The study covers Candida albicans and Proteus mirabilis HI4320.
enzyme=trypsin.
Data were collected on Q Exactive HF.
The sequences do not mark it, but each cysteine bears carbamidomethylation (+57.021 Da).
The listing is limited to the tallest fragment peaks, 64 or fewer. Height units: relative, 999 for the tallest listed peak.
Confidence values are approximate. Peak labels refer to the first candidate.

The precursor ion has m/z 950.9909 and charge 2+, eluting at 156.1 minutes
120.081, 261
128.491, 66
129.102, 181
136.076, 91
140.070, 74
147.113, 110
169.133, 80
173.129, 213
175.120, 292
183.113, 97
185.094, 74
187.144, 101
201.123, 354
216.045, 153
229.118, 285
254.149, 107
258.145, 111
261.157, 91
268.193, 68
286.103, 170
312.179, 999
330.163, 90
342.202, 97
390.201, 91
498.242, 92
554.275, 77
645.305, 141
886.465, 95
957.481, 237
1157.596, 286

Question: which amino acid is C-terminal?
Arginine (R).

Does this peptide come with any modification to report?
No modifications to list.

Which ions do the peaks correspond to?
- 175.12: y1 +R
- 312.18: y2 +H
- 498.24: y4 +AD
- 886.47: y7 +QLF
- 957.48: y8 +A
- 1157.60: y10 +SI
- 229.12: b2 +ID
- 342.20: b3 +I
- 645.31: b6 +TDS
- 201.12: a2
- 330.16: internal DIT
- 120.08: imm F

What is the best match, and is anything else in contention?
- IDITDSVSIAQLFADHR (firm, 99%)

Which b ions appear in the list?
b2, b3 and b6.